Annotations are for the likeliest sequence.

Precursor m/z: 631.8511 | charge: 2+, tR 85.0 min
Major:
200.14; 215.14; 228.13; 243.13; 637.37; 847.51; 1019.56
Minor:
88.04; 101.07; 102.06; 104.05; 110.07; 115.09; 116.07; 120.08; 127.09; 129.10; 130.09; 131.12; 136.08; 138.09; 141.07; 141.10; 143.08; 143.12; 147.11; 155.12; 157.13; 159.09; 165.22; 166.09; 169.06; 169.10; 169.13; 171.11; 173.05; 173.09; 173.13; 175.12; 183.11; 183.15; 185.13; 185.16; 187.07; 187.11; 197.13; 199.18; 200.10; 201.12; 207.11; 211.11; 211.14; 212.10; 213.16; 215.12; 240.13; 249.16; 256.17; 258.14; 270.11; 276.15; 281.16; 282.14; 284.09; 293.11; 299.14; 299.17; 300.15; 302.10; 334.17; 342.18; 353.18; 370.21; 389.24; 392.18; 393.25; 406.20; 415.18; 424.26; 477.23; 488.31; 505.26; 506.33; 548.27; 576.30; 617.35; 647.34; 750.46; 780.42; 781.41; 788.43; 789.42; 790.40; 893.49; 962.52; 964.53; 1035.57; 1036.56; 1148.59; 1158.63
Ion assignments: 147.11 [y1 +K] | 276.15 [y2 +E] | 389.24 [y3 +I] | 488.31 [y4 +V] | 617.35 [y5 +E] | 780.42 [y6 +Y] | 893.49 [y7 +I] | 964.53 [y8 +A] | 1035.57 [y9 +A] | 228.13 [b2 +NL] | 299.17 [b3 +A] | 370.21 [b4 +A] | 129.10 [y1-18] | 130.09 [y1-17] | 258.14 [y2-18] | 211.11 [b2-17] | 281.16 [b3-18] | 282.14 [b3-17] | 353.18 [b4-17] | 200.14 [a2] | 256.17 [LAA internal] | 392.18 [YEV internal] | 406.20 [IYE internal] | 505.26 [IYEV internal] | 102.06 [immonium E] | 136.08 [immonium Y]
Top hit: NLAAIYEVIEK
ID confidence: 99%
Chemical formula: C58H95N13O18 | Precursor error: -3.3 ppm | Backbone bonds with an ion: 9 of 10 | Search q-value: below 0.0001 | Organism: Phaeocystis antarctica | Neutral mass: 1261.688 Da | Order not shown by the fragments: N1-L2

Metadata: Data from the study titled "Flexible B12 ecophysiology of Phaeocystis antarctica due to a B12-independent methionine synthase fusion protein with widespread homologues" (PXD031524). Species: Phaeocystis antarctica. Protease: trypsin. Tandem mass spectra were obtained on Q Exactive.